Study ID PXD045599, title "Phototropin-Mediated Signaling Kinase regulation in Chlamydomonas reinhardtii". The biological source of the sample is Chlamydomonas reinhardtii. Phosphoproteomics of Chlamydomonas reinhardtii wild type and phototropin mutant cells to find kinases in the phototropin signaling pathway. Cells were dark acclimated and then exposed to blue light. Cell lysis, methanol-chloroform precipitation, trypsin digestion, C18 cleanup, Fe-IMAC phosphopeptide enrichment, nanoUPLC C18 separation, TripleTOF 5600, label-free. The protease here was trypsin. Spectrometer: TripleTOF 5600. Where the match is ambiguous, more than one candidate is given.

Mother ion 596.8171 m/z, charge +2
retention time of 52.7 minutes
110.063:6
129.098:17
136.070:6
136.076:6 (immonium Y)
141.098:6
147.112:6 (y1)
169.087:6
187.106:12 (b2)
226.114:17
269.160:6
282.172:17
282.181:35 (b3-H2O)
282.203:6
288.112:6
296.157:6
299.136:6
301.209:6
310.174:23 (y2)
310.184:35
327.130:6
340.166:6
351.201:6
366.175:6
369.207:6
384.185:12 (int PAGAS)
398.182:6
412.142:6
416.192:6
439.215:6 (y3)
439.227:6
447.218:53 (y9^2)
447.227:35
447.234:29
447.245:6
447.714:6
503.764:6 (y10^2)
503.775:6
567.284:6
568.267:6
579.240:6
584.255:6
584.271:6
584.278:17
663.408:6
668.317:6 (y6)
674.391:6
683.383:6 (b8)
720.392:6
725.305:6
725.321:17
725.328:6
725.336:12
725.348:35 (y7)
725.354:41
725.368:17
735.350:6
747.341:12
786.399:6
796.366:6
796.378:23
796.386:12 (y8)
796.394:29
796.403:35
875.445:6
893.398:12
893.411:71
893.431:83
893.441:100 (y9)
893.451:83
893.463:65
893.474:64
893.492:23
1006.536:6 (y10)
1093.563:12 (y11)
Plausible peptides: {"VSLPAGASAEYK": 0.99}
Modified residues: none
Molecular formula: C53H85N13O18
Calculated monoisotopic mass: 1191.6136 Da
Precursor mass error: +5.1 ppm
Intensity explained: 26%
Bond coverage: 10 of 11
Measured neutral mass: 1191.620 Da